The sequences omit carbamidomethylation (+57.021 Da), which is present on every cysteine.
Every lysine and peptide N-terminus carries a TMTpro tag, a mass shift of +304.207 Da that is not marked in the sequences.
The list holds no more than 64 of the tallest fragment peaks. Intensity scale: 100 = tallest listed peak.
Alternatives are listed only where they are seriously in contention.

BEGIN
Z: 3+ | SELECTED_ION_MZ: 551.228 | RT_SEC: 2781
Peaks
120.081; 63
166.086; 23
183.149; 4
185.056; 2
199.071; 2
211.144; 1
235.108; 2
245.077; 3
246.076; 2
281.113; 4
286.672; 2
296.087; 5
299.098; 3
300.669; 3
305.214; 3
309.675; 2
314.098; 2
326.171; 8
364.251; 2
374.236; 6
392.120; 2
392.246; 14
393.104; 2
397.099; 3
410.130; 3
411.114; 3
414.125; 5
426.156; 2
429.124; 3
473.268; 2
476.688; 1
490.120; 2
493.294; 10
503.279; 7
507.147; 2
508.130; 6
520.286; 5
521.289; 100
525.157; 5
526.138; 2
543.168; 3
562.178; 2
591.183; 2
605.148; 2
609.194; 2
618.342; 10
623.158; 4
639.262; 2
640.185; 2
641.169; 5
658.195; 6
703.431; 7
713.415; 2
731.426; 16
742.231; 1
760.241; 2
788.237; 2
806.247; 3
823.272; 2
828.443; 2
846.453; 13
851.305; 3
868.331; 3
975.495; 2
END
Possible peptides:
1) SEPLDES(+79.97)DNDF | very high
Mods: phosphorylation on S7
Formula: C60[13C]7H100N13[15N]2O31P
Calculated monoisotopic mass: 1650.6623 Da
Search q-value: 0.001
Protein match: Clusterin-associated protein 1 (CLUAP1, Q96AJ1)
Protein's organism: Homo sapiens
Peak annotations:
b2: 521.289
imm F: 120.081
y1: 166.086
b4: 731.426
b1: 392.246
b5: 846.453
a2: 493.294
b3: 618.342
internal PLD: 326.171
b2-18: 503.279
a4: 703.431
internal LDES(+79.97): 525.157
y2: 281.113
internal PL-28: 183.149
tag ion: 305.214
internal DE: 245.077
b4-18: 713.415
b6: 975.495
b5-18: 828.443
y7-98: 823.272
a1: 364.251
internal PL: 211.144

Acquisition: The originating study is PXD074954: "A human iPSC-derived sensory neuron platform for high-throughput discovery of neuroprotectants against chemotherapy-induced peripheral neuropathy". This sample is of Homo sapiens origin. Sample conditions: run type: fraction series; extract: Fe-NTA phosphopeptide enrichment; fraction: 5. Enzyme used for proteolysis: trypsin. For these measurements the instrument was Orbitrap Ascend and fragmentation was done by HCD.